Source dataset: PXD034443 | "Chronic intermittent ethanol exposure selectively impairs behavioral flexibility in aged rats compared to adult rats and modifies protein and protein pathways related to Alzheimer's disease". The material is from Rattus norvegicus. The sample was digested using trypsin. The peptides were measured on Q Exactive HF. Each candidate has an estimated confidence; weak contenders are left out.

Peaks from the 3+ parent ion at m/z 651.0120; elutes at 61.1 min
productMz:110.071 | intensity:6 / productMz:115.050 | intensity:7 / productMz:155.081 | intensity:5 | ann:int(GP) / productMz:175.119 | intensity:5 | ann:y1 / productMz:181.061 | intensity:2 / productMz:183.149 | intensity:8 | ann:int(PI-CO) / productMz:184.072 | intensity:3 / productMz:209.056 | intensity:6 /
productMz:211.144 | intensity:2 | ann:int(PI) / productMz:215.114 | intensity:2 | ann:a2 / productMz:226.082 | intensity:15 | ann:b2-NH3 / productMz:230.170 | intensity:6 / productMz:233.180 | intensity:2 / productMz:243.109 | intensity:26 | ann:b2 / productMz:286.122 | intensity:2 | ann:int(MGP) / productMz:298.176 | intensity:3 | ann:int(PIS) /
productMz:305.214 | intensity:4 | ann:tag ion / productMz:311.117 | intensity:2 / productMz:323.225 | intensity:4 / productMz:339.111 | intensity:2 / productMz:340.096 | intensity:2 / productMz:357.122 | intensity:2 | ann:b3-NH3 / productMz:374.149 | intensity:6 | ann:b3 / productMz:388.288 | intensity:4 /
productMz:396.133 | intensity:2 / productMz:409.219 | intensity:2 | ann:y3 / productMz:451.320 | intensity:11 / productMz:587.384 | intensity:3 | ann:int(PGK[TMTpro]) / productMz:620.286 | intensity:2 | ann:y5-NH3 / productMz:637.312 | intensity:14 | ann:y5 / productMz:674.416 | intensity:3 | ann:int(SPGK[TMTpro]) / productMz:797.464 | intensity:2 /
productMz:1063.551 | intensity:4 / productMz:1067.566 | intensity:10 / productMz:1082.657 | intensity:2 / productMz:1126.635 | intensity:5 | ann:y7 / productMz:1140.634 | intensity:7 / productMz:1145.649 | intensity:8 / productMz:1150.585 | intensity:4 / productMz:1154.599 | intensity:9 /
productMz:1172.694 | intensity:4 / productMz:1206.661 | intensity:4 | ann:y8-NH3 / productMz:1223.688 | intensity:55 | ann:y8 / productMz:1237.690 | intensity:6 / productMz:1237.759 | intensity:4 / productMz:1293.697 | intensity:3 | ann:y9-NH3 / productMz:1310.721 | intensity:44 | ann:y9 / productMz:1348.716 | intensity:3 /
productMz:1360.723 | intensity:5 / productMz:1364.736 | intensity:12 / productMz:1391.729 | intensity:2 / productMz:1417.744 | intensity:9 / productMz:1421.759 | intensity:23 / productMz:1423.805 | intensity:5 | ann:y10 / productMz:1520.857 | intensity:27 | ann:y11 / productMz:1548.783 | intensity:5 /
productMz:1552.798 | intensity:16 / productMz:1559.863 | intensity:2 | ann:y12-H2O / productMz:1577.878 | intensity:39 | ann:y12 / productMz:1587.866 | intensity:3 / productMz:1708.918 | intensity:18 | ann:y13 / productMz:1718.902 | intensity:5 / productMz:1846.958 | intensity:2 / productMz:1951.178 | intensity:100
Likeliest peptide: NQMGPISPGK[TMTpro]PMFSR (prob. 0.99)
Modifications: a TMTpro tag on K10
Mass error: +0.1 ppm
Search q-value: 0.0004
Protein: Family with sequence similarity 120 member C (Fam120c, A0A8I6A052)
Measured neutral mass: 1950.014 Da
Residues whose order the peaks leave open: N1-Q2, G9-K10, P11-M12, F13-S14